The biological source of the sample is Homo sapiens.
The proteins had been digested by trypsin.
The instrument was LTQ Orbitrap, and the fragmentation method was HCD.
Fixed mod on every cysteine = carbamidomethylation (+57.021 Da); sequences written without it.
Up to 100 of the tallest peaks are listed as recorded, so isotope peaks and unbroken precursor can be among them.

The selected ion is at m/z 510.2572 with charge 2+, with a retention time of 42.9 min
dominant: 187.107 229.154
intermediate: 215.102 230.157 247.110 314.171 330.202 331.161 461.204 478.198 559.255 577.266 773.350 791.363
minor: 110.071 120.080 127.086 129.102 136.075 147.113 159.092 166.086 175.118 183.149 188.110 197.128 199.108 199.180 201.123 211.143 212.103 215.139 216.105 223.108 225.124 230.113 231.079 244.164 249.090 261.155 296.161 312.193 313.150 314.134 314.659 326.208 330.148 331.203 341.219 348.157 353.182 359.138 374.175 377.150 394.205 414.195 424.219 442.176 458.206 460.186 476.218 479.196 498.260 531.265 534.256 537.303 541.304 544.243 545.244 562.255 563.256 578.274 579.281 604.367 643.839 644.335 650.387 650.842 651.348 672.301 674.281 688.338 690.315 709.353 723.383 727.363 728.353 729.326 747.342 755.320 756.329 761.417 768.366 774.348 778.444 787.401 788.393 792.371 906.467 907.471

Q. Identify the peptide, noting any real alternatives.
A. DVVM[+15.9949]TQTPL
Conf.: firm, 99%

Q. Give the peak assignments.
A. 187.107 -> a2+; 188.110 -> a2+ isotope; 199.108 -> internal TP; 211.143 -> y2-H2O+; 212.103 -> internal TQ-H2O; 215.102 -> b2+; 216.105 -> b2+ isotope; 229.154 -> y2+; 230.113 -> internal TQ; 230.157 -> y2+ isotope; 231.079 -> internal M[+15.9949]T-H2O; 247.110 -> internal VM[+15.9949]; 249.090 -> internal M[+15.9949]T; 296.161 -> b3-H2O+; 312.193 -> y3-H2O+; 313.150 -> internal TQT-H2O; 314.171 -> b3+; 330.148 -> internal VM[+15.9949]T-H2O; 330.202 -> y3+; 331.161 -> internal TQT; 331.203 -> y3+ isotope; 348.157 -> internal VM[+15.9949]T; 359.138 -> internal M[+15.9949]TQ-H2O; 377.150 -> internal M[+15.9949]TQ; 461.204 -> b4+; 476.218 -> internal VM[+15.9949]TQ; 478.198 -> internal M[+15.9949]TQT; 498.260 -> b5-CH4SO+; 534.256 -> a5+; 541.304 -> y5-H2O+; 544.243 -> b5-H2O+; 545.244 -> b5-H2O+ isotope; 562.255 -> b5+; 563.256 -> b5+ isotope; 672.301 -> b6-H2O+; 688.338 -> y6-H2O+; 690.315 -> b6+; 727.363 -> b7-CH4SO+; 773.350 -> b7-H2O+; 774.348 -> b7-H2O+ isotope; 787.401 -> y7-H2O+; 788.393 -> y7-NH3+; 791.363 -> b7+; 792.371 -> b7+ isotope

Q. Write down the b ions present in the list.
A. b2, b3, b4, b5, b6 and b7.

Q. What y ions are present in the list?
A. y2 and y3.

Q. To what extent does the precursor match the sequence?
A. Against the calculated m/z of 510.2575, the error is -0.6 ppm.